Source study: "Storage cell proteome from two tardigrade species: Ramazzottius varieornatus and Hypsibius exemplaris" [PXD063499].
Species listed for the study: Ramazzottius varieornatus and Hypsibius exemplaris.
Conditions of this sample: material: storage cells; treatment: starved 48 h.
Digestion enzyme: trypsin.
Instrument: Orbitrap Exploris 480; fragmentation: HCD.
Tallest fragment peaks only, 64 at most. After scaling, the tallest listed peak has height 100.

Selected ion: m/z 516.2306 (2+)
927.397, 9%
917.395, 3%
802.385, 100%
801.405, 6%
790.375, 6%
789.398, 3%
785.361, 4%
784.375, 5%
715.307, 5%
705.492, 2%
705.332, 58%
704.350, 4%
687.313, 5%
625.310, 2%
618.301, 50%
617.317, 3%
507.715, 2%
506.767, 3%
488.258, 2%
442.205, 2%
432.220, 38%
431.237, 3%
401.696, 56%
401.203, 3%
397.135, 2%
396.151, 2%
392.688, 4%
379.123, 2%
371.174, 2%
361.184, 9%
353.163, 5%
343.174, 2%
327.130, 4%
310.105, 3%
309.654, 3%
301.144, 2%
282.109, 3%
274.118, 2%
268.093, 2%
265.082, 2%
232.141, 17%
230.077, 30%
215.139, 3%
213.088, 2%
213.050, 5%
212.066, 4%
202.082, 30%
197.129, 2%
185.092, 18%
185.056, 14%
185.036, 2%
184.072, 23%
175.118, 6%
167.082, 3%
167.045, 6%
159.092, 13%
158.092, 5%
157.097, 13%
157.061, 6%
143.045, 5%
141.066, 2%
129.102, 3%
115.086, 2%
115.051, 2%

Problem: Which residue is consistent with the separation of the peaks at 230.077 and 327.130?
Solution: The step is 97.053; proline (P) has residue mass 97.053 and matches it.

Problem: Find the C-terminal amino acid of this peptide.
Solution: Arginine, i.e. R.

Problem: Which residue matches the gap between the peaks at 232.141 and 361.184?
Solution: Between the peaks lies a gap of 129.043, matching glutamate (E), for which the residue mass is 129.043.

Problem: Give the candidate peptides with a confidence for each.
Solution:
1. NDPSWAEGR | 99%

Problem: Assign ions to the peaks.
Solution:
ion	m/z
int PS-CO	157.097
y1-NH3+	158.092
Imm-W	159.092
int PS-H2O	167.082
y1+	175.118
int PS	185.092
a2+	202.082
b2-H2O+	212.066
b2-NH3+	213.050
int DP	213.088
b2+	230.077
y2+	232.141
int SW	274.118
y5-NH3++	301.144
y5++	309.654
b3-NH3+	310.105
b3+	327.130
y3-H2O+	343.174
int PSW-H2O	353.163
y3+	361.184
int PSW	371.174
y7-H2O++	392.688
b4-H2O+	396.151
b4-NH3+	397.135
y7++	401.696
y4+	432.220
int PSWA	442.205
precursor-NH3++	507.715
y5+	618.301
y6+	705.332
y7-H2O+	784.375
y7-NH3+	785.361
y7+	802.385

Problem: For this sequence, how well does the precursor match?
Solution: That is an error of -0.2 ppm, since the calculated m/z is 516.2307.